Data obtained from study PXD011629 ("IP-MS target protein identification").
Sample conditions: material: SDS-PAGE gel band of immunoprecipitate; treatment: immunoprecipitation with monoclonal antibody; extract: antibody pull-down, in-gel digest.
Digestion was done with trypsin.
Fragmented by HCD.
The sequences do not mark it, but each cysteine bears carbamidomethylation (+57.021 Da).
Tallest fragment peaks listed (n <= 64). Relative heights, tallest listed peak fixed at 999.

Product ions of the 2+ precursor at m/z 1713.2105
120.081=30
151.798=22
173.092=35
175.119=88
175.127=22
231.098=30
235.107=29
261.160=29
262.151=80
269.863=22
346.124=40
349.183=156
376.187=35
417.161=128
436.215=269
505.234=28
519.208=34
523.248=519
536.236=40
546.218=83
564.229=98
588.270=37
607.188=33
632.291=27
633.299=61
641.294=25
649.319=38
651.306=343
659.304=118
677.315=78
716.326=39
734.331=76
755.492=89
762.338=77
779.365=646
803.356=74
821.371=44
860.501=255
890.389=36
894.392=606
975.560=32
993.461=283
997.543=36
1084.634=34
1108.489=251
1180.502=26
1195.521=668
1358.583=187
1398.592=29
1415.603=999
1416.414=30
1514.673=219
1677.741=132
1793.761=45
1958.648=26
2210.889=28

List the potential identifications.
1. ATEDFLGSSSGYSSEDDYVGYSDVDQQSSSSR (0.99)

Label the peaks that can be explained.
F immonium at 120.081, b2 at 173.092, y1 at 175.119, internal TE at 231.098, internal FL at 261.160, y2 at 262.151, internal TED at 346.124, y3 at 349.183, internal DFL at 376.187, b4 at 417.161, y4 at 436.215, y5-H2O at 505.234, y5 at 523.248, a5 at 536.236, b5-H2O at 546.218, b5 at 564.229, y6-H2O at 633.299, a6 at 649.319, y6 at 651.306, b6-H2O at 659.304, b6 at 677.315, b7-H2O at 716.326, b7 at 734.331, y7-NH3 at 762.338, y7 at 779.365, b8-H2O at 803.356, b8 at 821.371, b9-H2O at 890.389, y8 at 894.392, y9 at 993.461, y10 at 1108.489, y11 at 1195.521, y12 at 1358.583, y13 at 1415.603, y14 at 1514.673, y15 at 1677.741, y20 at 2210.889

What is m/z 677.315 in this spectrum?
m/z 677.315 is identified as b6, representing the first 6 residues (ATEDFL), charge 1+.

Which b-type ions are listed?
b2, b4, b5, b6, b7 and b8.

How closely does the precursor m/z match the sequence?
The expected m/z is 1713.2060, making the error +2.6 ppm.

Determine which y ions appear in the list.
y1, y2, y3, y4, y5, y6, y7, y8, y9, y10, y11, y12, y13, y14, y15 and y20.